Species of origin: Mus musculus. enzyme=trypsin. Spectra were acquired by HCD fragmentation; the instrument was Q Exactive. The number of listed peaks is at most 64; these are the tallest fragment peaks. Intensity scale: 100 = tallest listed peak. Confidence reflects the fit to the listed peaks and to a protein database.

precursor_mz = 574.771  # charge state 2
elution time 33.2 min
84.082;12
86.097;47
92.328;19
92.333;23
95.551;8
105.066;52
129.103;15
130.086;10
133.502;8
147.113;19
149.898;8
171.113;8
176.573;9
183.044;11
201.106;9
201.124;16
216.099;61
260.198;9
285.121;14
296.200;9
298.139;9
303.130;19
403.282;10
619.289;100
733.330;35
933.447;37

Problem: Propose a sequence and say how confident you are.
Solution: SQSLNPTC(+57.02)GGK
Estimated probability: 0.90

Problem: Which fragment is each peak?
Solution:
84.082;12 K-NH3 immonium
86.097;47 L/I immonium
92.328;19 ?
92.333;23 ?
95.551;8 ?
105.066;52 ?
129.103;15 y(1)-H2O
130.086;10 y(1)-NH3
133.502;8 ?
147.113;19 y(1)
149.898;8 ?
171.113;8 ?
176.573;9 ?
183.044;11 ?
201.106;9 ?
201.124;16 internal SL
216.099;61 b(2)
260.198;9 ?
285.121;14 b(3)-H2O
296.200;9 ?
298.139;9 ?
303.130;19 b(3)
403.282;10 ?
619.289;100 y(6)
733.330;35 y(7)
933.447;37 y(9)

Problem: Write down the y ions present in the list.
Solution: y1, y6, y7 and y9.

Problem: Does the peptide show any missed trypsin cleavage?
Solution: There are none.

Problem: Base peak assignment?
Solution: The peak at m/z 619.289 is the ion y(6), which here means the last 6 residues (PTCGGK), charge 1+.